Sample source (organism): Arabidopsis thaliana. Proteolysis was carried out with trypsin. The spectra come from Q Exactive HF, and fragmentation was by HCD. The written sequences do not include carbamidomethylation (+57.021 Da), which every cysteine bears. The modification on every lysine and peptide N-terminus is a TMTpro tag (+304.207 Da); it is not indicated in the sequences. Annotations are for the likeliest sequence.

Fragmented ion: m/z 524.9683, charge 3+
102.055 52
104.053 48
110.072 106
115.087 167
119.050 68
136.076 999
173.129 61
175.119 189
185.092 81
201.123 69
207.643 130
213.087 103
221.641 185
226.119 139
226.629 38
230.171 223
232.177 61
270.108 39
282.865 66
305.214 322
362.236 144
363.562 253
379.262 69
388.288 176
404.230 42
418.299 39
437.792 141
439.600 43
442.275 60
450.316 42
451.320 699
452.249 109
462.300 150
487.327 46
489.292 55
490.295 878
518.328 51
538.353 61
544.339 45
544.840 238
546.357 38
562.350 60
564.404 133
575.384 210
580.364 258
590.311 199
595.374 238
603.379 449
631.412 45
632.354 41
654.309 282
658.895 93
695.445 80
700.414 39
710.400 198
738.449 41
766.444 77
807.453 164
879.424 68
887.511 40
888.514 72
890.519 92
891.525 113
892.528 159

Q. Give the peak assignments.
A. y1 451.320, y2 538.353, y3 595.374, y4 710.400, y5 807.453, y5²⁺ 404.230, b1 362.236, b2 490.295, b3 603.379, b4 766.444, a2 462.300, a3 575.384, a4 738.449, int. PD-CO 185.092, int. PD 213.087, int. PDG 270.108, imm. Y 136.076, intact tag 305.214

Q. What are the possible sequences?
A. GQIYPDGSK [99%]

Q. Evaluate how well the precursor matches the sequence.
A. Expected m/z 524.9674; deviation +1.7 ppm.

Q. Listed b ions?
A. b1, b2, b3 and b4.